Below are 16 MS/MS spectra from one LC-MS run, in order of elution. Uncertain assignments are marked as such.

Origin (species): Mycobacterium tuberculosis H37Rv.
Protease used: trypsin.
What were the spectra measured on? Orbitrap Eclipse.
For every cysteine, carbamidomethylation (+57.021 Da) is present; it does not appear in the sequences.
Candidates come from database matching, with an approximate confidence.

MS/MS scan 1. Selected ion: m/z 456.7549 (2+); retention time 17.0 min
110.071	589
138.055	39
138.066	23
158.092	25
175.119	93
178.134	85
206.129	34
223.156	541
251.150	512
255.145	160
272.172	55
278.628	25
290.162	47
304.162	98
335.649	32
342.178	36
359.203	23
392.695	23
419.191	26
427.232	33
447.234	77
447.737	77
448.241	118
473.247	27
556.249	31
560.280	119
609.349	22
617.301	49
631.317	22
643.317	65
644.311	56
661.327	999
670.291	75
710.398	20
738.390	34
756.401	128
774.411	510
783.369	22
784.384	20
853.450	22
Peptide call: RITTHER (prob. 55%); or RPQVQER (prob. 5%); or none of these (prob. 40%)
Another sequence also explains some of the peaks.
Fragment ions (top candidate):
imm. H: 110.071
y1-NH3: 158.092
y1: 175.119
y2: 304.162
precursor-NH3++: 448.241
b5: 609.349
y5: 643.317
a6: 710.398
b6: 738.390
y6: 756.401

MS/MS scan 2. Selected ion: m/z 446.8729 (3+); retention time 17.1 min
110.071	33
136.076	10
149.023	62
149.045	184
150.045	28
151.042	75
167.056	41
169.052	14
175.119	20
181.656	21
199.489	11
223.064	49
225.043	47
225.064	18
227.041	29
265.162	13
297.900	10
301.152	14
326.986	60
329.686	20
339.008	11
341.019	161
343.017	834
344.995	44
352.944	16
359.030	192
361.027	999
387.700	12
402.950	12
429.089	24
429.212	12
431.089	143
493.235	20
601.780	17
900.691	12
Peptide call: HSEPDDEPTRR (prob. 90%)
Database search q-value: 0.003
Order not fixed by the main ion series: H1-E3, P4-D6, P8-R10
Fragment ions:
imm. H: 110.071
y1: 175.119
y4++: 265.162
y5++: 329.686
y8++: 493.235

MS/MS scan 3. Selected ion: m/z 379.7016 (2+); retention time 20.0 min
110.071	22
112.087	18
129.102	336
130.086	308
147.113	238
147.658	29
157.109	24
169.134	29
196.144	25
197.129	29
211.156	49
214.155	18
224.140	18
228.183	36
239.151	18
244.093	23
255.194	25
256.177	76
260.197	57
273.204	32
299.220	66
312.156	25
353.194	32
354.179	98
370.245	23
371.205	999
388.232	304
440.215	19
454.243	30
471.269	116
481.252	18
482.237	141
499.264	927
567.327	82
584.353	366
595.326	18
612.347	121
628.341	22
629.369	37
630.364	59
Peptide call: HGGFVNK (prob. 60%); or none of these (prob. 40%)
Fragment ions:
imm. H: 110.071
y1-H2O: 129.102
y1-NH3: 130.086
y1: 147.113

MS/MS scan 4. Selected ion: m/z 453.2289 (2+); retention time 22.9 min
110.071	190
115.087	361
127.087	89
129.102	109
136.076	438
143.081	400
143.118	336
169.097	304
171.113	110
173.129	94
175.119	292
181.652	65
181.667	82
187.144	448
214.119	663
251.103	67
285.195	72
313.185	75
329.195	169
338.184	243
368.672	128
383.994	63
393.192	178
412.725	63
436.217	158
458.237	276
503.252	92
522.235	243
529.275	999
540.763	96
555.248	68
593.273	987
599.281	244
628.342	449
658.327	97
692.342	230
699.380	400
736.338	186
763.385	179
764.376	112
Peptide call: AAAVAEAM[+15.9949]R (prob. 99%)
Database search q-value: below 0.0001
Order not fixed by the main ion series: A7-M8
Fragment ions:
a2: 115.087
b2: 143.081
y1: 175.119
b3: 214.119
a4: 285.195
b4: 313.185
y3-CH4SO: 329.195
y3: 393.192
y4-CH4SO: 458.237
y4: 522.235
y5-CH4SO: 529.275
y5: 593.273
y6-CH4SO: 628.342
y6: 692.342
y7-CH4SO: 699.380
y7: 763.385

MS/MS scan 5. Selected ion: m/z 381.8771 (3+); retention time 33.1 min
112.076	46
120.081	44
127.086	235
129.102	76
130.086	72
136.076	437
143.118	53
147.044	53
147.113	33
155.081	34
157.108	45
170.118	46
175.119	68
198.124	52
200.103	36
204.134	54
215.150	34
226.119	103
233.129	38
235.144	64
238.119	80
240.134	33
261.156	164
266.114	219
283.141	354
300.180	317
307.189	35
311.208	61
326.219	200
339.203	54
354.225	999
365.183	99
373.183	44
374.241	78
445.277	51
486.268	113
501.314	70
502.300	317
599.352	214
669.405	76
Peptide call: YVPDPAPTKR (prob. 90%)
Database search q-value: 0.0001
Order not fixed by the main ion series: Y1-D4, P5-A6, P7-K9
Fragment ions:
imm. Y: 136.076
y1-H2O: 157.108
y1: 175.119
a2: 235.144
y4: 501.314
y6: 669.405
Probably mixed in: YPGAIGGK, 2+, precursor 381.71. Ions: y1 147.113, y2 204.134, y3 261.156, y4 374.241, y5 445.277, y6 502.300, y7 599.352

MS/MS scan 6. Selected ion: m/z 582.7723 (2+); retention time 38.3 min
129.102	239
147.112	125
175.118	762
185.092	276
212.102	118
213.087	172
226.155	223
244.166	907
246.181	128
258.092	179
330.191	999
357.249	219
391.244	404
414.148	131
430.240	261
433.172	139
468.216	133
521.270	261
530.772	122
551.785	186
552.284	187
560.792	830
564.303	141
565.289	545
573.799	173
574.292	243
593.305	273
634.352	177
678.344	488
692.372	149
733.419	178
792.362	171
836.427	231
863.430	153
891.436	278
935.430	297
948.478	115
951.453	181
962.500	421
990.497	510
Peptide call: QTPCPGYDVK (prob. 90%)
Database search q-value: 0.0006
Order not fixed by the main ion series: Q1-T2, P3-C4, P5-D8
Fragment ions:
y1-H2O: 129.102
y1: 147.112
b2-H2O: 212.102
b2-NH3: 213.087
y2: 246.181
y8++: 468.216
y6: 678.344
y8: 935.430
Probably mixed in: DPDGSVYPSAR, 2+, precursor 582.27. Ions: y1 175.118, y4 430.240, y5 593.305, y6 692.372, y8 836.427, y9 951.453

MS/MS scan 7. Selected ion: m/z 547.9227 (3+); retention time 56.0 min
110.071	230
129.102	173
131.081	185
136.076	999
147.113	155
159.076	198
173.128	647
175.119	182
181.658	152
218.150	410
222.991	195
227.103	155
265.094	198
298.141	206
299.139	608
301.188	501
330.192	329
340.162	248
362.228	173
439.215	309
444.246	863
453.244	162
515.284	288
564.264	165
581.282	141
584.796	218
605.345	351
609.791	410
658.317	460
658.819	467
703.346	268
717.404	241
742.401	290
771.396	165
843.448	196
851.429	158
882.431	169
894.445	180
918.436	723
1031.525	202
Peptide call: YYPGGCTTHSIVMR (prob. 99%)
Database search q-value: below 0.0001
Order not fixed by the main ion series: G5-T7, S10-M13
Fragment ions:
imm. H: 110.071
imm. Y: 136.076
y1: 175.119
a2: 299.139
TTH internal: 340.162
y12+++: 439.215
y10++: 581.282
y5: 605.345
y11++: 609.791
y12++: 658.317
y12++ isotope: 658.819
y6: 742.401
y7: 843.448
Probably mixed in: TGITTHIGSAGMAPEAK, 3+, precursor 547.95. Ions: y1 147.113, b2 159.076, y2 218.150, y4 444.246, y5 515.284, y7 703.346, y10 918.436, y11 1031.525

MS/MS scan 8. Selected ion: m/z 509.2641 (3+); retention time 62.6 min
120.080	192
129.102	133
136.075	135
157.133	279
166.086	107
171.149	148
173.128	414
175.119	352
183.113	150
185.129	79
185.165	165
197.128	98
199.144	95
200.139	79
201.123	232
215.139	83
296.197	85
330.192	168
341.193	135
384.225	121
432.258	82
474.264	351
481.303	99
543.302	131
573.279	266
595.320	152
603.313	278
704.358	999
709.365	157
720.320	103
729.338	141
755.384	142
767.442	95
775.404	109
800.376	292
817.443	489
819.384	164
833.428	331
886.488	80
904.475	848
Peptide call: QVTVGGAIACDIHGK (prob. 60%); or none of these (prob. 40%)
Fragment ions:
y1-H2O: 129.102
a2: 200.139
y3: 341.193
b7-H2O: 595.320
y6: 729.338
y7: 800.376

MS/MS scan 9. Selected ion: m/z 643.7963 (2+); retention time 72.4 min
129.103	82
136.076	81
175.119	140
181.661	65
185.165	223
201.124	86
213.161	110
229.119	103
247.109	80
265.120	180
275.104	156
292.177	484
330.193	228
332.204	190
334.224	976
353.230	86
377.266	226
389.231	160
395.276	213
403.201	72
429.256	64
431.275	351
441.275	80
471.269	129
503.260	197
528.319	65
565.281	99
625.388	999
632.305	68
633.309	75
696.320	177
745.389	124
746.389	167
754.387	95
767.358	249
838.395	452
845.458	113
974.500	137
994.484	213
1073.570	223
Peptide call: EYGVAAMMTSAR (prob. 99%)
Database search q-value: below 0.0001
Order not fixed by the main ion series: E1-Y2, G3-V4, M8-A11
Fragment ions:
imm. Y: 136.076
y1: 175.119
a2: 265.120
b2-H2O: 275.104
y5: 565.281
y6: 696.320
y7: 767.358
y8: 838.395
y10: 994.484

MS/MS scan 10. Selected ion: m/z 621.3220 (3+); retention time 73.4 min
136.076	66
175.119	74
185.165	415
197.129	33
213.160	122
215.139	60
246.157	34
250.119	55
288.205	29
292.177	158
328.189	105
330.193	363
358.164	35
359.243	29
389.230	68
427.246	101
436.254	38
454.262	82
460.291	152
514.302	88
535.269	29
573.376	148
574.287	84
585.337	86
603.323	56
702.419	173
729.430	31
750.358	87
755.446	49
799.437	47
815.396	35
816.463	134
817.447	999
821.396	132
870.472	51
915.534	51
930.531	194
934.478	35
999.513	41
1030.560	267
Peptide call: TQTTQSPALIASQSSWR (prob. 90%)
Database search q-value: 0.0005
Order not fixed by the main ion series: T1-A8, S12-Q13, S14-W16
Fragment ions:
y1: 175.119
y4: 535.269
y6: 750.358
b8: 815.396
y7: 821.396
y8: 934.478
Probably mixed in: LVDVSQDVIVR, 2+, precursor 621.86. Ions: b2 213.160, b3 328.189, y6 729.430, y7 816.463, y8 915.534, y9 1030.560

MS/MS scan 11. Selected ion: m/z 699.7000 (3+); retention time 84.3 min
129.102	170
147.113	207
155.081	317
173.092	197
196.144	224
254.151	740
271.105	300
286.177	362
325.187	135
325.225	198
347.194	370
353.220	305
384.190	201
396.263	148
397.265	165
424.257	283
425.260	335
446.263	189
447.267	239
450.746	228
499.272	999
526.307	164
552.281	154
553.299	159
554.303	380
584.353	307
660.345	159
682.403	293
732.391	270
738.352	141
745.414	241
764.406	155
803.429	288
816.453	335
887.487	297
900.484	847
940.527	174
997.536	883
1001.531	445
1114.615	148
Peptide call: SGGSIVSVVAENPPAGGAESAIK (prob. 60%); or none of these (prob. 40%)
Fragment ions:
y1-H2O: 129.102
y1: 147.113
b4-H2O: 271.105
b5-H2O: 384.190
y10++: 450.746
y11++: 499.272
y8: 732.391
y9: 803.429
y10: 900.484
y11: 997.536
Probably mixed in: TALLNAAGEVELAK, 2+, precursor 700.39. Ions: b2 173.092, b3 286.177, y7 745.414, y8 816.453, y9 887.487, y10 1001.531, y11 1114.615

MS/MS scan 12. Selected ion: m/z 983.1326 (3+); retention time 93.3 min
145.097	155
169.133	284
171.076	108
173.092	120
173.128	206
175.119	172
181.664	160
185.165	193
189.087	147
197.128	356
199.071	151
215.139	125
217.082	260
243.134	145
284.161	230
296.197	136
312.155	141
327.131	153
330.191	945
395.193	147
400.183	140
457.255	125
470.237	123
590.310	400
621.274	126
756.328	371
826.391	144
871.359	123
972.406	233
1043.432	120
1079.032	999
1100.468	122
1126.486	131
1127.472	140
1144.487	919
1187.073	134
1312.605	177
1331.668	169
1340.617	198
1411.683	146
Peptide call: SEAGMVTDPVTCRPDNTLAQVDALCAR (prob. 60%); or none of these (prob. 40%)
Fragment ions:
y1: 175.119
a2: 189.087
b2-H2O: 199.071
b2: 217.082
DPV internal: 312.155
b4-H2O: 327.131
y5: 590.310
y19++: 1079.032
y21++: 1187.073
y12: 1331.668

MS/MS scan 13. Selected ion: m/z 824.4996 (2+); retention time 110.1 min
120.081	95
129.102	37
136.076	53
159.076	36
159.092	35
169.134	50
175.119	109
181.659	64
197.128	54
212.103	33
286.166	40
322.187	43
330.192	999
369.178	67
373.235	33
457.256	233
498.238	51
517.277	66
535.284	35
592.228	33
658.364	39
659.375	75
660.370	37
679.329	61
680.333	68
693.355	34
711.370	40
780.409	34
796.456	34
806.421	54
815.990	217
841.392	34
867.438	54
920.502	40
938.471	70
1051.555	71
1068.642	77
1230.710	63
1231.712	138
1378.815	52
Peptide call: RLPNVPIVALVETAR (prob. 60%); or none of these (prob. 40%)
Fragment ions:
y1: 175.119
b6-NH3: 660.370
precursor-NH3++: 815.990
y10: 1068.642
y13: 1378.815

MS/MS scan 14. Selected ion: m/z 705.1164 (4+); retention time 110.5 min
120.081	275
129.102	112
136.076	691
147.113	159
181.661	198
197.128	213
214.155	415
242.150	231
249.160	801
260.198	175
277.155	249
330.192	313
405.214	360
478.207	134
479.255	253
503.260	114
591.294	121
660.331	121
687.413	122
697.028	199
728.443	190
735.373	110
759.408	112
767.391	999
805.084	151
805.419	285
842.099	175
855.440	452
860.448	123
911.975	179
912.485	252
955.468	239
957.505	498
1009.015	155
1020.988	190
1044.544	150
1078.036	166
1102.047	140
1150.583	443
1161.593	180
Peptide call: YLQIPDAGHLGFFERPEAVNTAMLK (prob. 90%)
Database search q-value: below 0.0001
Order not fixed by the main ion series: Y1-L2, G8-H9, G11-M23
Fragment ions:
imm. F: 120.081
y1-H2O: 129.102
imm. Y: 136.076
y1: 147.113
LQ-CO internal: 214.155
LQ internal: 242.150
a2: 249.160
y2: 260.198
b2: 277.155
b3: 405.214
PDAGH internal: 478.207
PDAGHL internal: 591.294
y7-NH3: 759.408
y21+++: 767.391
y22+++: 805.084
y22+++ isotope: 805.419
y15++: 855.440
y16++: 911.975
y16++ isotope: 912.485
y18++: 1009.015
y19++: 1044.544
y20++: 1102.047
y21++: 1150.583
Probably mixed in: VALIDGTWVGFPTVDQIER, 3+, precursor 706.04. Ions: y5 660.331, y7 860.448, y8 957.505, y10 1161.593

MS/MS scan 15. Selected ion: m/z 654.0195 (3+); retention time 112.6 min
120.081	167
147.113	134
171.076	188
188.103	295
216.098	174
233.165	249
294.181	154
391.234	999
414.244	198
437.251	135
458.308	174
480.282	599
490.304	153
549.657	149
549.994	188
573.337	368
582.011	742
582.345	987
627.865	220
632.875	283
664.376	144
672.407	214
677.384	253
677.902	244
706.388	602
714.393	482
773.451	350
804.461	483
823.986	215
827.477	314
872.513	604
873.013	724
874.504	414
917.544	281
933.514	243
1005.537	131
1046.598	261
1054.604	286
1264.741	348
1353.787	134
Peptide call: QLLEQLTEMTTVDAVIR (prob. 90%)
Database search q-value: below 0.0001
Order not fixed by the main ion series: Q1-E8, A14-R17
Fragment ions:
y4: 458.308
y5: 573.337
y6: 672.407
y7: 773.451
y8: 874.504
y9: 1005.537
Probably mixed in: NTPPTLAPIGGILSHVPFK, 3+, precursor 653.71. Ions: y1 147.113, b2 216.098, y2 294.181, y3 391.234, y4 490.304, y6 714.393, y7 827.477, y10 1054.604, y12 1264.741

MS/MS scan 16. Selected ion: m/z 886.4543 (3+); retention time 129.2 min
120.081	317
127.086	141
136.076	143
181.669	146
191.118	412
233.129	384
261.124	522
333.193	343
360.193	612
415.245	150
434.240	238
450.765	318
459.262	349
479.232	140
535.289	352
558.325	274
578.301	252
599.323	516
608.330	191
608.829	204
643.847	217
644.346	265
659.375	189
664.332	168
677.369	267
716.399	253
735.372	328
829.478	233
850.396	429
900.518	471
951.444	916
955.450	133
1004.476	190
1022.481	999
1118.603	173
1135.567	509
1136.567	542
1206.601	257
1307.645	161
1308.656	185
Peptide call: AFPYVVVTGIAMTTALATDAETTWK (prob. 99%)
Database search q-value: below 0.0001
Order not fixed by the main ion series: A1-Y4, V7-T13, W24-K25
Fragment ions:
imm. F: 120.081
imm. Y: 136.076
a2: 191.118
PY-CO internal: 233.129
PY internal: 261.124
y2: 333.193
PYV internal: 360.193
y3: 434.240
PYVV internal: 459.262
b4: 479.232
y4: 535.289
b5: 578.301
PYVVVT internal: 659.375
y5: 664.332
b6: 677.369
y6: 735.372
y7: 850.396
y8: 951.444
y9-H2O: 1004.476
y9: 1022.481
y10: 1135.567
y10 isotope: 1136.567
y11: 1206.601
y12: 1307.645
y12 isotope: 1308.656